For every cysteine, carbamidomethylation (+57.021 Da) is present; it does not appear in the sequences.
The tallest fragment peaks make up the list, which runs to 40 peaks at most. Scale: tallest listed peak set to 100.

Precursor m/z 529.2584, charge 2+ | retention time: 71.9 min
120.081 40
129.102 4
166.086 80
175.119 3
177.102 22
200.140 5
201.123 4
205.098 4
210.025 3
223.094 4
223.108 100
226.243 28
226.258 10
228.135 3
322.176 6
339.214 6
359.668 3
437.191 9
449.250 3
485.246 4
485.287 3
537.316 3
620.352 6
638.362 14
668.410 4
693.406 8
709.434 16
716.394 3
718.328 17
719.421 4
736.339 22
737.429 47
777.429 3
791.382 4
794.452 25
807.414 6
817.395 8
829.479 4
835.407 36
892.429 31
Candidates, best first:
#1 S[Phospho]IRPTTVGF (prob. 99%)
Modifications: phosphorylation on S1 | Elemental formula: C44H73N12O16P | Monoisotopic mass: 1056.5005 Da | Mass error: +1.6 ppm | Intensity explained: 77% | Bond coverage: 5 of 8 | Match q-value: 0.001 | Precursor neutral mass: 1056.502 Da | Termini: one end was not made by the enzyme
Matched peaks: 120.081 is Imm-F, 166.086 is y1, 201.123 is int. TV, 205.098 is y2-H2O, 223.108 is y2, 322.176 is y3, 339.214 is b3-H3PO4, 359.668 is b6-H2O++, 437.191 is b3, 537.316 is b5-H3PO4, 638.362 is b6-H3PO4, 718.328 is b6-H2O, 736.339 is b6, 737.429 is b7-H3PO4, 777.429 is y7, 794.452 is b8-H3PO4, 807.414 is a7, 817.395 is b7-H2O, 835.407 is b7, 892.429 is b8

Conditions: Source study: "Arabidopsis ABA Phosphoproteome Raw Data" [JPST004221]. The material is from Arabidopsis thaliana. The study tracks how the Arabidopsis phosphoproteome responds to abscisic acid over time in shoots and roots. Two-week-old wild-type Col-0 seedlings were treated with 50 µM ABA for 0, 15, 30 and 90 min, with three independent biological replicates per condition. Conditions of this sample: strain: Col-0; genotype: wild type; material: root; treatment: abscisic acid (ABA); dose: 50 µM; time: 0 min; extract: phosphopeptide enrichment (HAMMOC). Cleaved with trypsin. Instrument: Q Exactive (fragmentation by HCD).